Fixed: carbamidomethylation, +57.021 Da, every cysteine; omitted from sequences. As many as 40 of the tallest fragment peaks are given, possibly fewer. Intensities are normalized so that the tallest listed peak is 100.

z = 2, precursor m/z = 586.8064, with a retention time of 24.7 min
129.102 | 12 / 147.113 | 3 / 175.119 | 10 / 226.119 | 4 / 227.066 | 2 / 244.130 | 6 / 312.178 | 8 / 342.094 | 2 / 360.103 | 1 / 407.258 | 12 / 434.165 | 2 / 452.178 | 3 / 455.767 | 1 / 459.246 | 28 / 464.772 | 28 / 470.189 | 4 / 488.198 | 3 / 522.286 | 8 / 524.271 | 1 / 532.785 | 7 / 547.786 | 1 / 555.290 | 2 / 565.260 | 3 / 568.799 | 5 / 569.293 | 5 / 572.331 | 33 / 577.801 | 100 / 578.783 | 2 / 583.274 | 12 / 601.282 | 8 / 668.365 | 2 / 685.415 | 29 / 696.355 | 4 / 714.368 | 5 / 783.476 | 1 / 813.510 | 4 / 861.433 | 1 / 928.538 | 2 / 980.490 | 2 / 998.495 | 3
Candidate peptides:
#1 EDDKLIFHR (0.99)
Chemical formula: C52H81N15O16
Precursor mass error: -0.3 ppm
Measured neutral mass: 1171.598 Da
Assigned peaks: [(175.119, "y1"), (312.178, "y2"), (459.246, "y3"), (572.331, "y4"), (685.415, "y5"), (813.510, "y6"), (407.258, "y6(2+)"), (928.538, "y7"), (464.772, "y7(2+)"), (522.286, "y8(2+)"), (360.103, "b3"), (488.198, "b4"), (601.282, "b5"), (714.368, "b6"), (861.433, "b7"), (998.495, "b8"), (455.767, "y7-H2O(2+)"), (227.066, "b2-H2O"), (342.094, "b3-H2O"), (470.189, "b4-H2O"), (583.274, "b5-H2O"), (696.355, "b6-H2O"), (980.490, "b8-H2O"), (577.801, "p-H2O(2+)"), (244.130, "int DK")]

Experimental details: Peptide fragmentation: HCD. Origin: chemical peptide synthesis.